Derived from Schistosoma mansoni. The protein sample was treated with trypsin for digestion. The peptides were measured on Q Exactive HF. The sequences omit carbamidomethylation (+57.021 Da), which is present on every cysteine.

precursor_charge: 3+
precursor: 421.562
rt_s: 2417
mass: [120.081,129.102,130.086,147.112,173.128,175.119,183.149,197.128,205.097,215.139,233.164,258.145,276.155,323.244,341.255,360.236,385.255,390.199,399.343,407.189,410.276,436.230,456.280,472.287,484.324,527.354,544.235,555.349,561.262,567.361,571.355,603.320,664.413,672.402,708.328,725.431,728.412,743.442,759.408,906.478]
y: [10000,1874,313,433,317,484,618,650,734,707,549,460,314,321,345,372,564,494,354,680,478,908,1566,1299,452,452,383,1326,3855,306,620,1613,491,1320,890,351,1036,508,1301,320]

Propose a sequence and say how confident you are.
  KVLDVFGNNEK [0.99]

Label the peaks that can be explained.
* 120.081 = immonium F
* 129.102 = y1-H2O
* 130.086 = y1-NH3
* 147.112 = y1
* 205.097 = internal FG
* 258.145 = y2-H2O
* 276.155 = y2
* 323.244 = b3-H2O
* 341.255 = b3
* 390.199 = y3
* 456.280 = b4
* 527.354 = a5
* 544.235 = y5-NH3
* 555.349 = b5
* 561.262 = y5
* 708.328 = y6
Probable second peptide in the scan: VATVSLPR (2+, m/z 421.76): y1 175.119, y3 385.255, y4 472.287, y5 571.355, y6 672.402, y7 743.442